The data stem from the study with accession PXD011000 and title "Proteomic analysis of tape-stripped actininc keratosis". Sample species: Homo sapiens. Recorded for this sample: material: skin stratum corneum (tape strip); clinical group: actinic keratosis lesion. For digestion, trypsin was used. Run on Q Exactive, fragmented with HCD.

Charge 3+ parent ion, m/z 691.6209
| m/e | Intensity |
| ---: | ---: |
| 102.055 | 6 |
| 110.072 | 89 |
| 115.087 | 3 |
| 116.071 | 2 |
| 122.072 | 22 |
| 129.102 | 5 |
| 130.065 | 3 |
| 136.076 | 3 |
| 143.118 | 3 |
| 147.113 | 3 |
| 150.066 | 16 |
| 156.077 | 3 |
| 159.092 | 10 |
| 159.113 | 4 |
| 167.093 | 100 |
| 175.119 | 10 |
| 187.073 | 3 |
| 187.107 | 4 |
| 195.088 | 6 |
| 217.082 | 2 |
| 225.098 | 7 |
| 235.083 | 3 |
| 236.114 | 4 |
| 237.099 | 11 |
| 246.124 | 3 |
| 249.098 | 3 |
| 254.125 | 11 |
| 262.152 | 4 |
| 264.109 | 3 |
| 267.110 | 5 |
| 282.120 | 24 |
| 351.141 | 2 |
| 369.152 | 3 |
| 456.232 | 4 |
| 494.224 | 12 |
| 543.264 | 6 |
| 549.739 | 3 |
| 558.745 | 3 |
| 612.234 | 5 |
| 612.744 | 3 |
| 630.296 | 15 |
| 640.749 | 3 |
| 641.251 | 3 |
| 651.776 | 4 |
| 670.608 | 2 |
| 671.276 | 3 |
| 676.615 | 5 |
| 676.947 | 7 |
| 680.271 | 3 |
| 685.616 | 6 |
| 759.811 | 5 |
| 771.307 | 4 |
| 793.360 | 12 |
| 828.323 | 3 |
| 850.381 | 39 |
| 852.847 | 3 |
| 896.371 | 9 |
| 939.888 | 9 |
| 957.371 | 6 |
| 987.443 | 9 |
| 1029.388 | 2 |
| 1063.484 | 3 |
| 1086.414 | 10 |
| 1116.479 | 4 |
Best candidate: H[+57.0215]SSWSEGEEHGYSSGHSR [toss-up]; else [+57.0215]-HSSWSEGEEHGYSSGHSR [toss-up]
The site of the modification is ambiguous.
Observed mass: 2071.841 Da
Assignments for the leading candidate: imm E (102.06), imm H (110.07), imm Y (136.08), imm W (159.09), a1 (167.09), y1 (175.12), EG internal (187.07), HG internal (195.09), SE internal (217.08), HS internal (225.10), EH-H2O internal (249.10), a2 (254.13), y2 (262.15), b2-H2O (264.11), EH internal (267.11), b2 (282.12), b3-H2O (351.14), b3 (369.15), y4 (456.23), y9++ (494.22), y5 (543.26), y10-H2O++ (549.74), y10++ (558.75), b10++ (612.23), y6 (630.30), b11++ (640.75), b11++ iso1 (641.25), y12++ (651.78), prec-H2O+++ (685.62), y14++ (759.81), b6 (771.31), y7 (793.36), b7 (828.32), y8 (850.38), y15++ (852.85), y16++ (896.37), y17++ (939.89), b8 (957.37), y9 (987.44), b9 (1086.41), y10 (1116.48)